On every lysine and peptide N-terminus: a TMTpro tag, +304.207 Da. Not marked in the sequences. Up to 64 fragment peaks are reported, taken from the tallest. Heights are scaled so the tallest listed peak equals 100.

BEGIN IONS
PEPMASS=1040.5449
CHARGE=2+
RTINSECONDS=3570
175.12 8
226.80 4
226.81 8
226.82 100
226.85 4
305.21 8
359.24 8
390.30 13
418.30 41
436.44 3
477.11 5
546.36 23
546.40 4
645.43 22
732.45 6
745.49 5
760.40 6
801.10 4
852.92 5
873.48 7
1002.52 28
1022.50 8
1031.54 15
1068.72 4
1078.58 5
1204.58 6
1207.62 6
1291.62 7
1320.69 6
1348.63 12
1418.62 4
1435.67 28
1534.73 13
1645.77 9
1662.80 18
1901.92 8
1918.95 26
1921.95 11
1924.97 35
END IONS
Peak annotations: y1 +R = 175.12, y3 +LA = 359.24, y7 = 760.40, y8 +I = 873.48, y9 +E = 1002.52, y11 +SD = 1204.58, y12 +S = 1291.62, y13 +G = 1348.63, y14 +S = 1435.67, y15 +V = 1534.73, y16 +Q = 1662.80, b1 +I = 418.30, b2 +Q = 546.36, b3 +V = 645.43, b4 +S = 732.45, b8 = 1078.58, b9 +E = 1207.62, b10 +I = 1320.69, y14-17 = 1418.62, y16-17 = 1645.77, a1 = 390.30, precursor-18^2 = 1031.54, intact tag = 305.21
Proposed peptide: IQVSGSSDEIANSELAR - 70% / IQVSGSSDEIANSEIAR - 25%

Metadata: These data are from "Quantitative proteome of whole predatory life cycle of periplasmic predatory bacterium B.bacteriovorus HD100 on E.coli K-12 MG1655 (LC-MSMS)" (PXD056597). Sample species: Bdellovibrio bacteriovorus HD100. Sample conditions: strain: HD100 and K-12 MG1655; material: cell pellet; genotype: wild type; medium: Ca/HEPES buffer. Enzymatic digestion was performed using trypsin. For these measurements the instrument was Orbitrap Fusion Lumos.